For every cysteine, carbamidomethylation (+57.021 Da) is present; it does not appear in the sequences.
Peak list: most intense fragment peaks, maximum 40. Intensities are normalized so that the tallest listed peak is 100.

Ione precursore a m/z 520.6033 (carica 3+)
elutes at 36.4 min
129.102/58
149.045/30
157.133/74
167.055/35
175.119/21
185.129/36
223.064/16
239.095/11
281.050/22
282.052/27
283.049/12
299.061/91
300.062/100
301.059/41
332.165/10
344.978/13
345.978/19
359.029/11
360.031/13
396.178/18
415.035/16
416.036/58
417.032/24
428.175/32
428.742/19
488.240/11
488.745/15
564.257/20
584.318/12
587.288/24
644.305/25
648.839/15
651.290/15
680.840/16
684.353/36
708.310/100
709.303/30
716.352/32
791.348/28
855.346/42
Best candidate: KAEM[+15.9949]VELRPSGGNR
Chance of being right: 0.90
Formula: C63H110N22O22S
Matched intensity: 13%
Cleavages seen: 5 of 13
Residues whose order the peaks leave open: E3-E6, L7-R8, P9-N13
Fragment ions:
175.119: y1
428.742: y8++
587.288: y6
648.839: y12-CH4SO++
680.840: y12++
684.353: b13-H2O++
716.352: y13++
Probably mixed in: ALM[+15.9949]GSNM[+15.9949]QR [z=2] - b2 185.129, b3 332.165, y4 564.257, y5 651.290, y6 708.310, y7 855.346

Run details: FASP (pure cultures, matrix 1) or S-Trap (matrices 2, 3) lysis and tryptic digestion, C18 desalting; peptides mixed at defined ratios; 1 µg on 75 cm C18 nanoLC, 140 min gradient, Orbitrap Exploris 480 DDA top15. enzyme=trypsin. Spectra were recorded on Orbitrap Exploris 480 using HCD fragmentation.